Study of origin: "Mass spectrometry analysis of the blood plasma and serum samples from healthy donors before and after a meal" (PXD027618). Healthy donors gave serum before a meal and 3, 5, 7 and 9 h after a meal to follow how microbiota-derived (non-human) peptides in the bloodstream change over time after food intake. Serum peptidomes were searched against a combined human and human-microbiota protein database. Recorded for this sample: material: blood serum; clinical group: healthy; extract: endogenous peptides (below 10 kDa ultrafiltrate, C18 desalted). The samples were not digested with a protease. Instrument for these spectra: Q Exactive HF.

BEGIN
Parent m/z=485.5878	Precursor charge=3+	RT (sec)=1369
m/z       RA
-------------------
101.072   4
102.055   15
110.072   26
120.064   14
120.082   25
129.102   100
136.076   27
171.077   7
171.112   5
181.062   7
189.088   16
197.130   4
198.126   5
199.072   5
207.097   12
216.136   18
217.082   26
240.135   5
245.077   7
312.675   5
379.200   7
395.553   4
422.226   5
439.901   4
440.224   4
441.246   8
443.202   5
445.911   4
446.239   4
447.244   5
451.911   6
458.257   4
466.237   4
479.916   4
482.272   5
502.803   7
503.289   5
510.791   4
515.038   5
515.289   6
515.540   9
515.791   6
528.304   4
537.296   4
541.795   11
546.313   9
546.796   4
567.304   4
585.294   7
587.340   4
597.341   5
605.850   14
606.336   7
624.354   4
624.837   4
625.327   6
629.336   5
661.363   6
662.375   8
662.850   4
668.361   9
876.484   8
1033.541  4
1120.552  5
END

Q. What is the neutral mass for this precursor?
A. Using (m/z − 1.00728) × 3, the mass is 1453.742 Da.

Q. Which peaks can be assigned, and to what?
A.
120.064 y1+
207.097 y2+
422.226 y4+
585.294 y5+
541.795 y9++
605.850 y10++
447.244 y11+++
245.077 b2+
379.200 b6++
1033.541 b8+
1120.552 b9+
624.837 b10++
668.361 b11++
102.055 y1-H2O+
189.088 y2-H2O+
597.341 y10-NH3++
661.363 y11-H2O++
624.354 b5-H2O+
625.327 b5-NH3+
312.675 b5-H2O++
217.082 a2+
479.916 p-NH3+++
466.237 int(YSKS)
136.076 imm. Y

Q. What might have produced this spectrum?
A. DEKLRDLYSKST (high, 99%)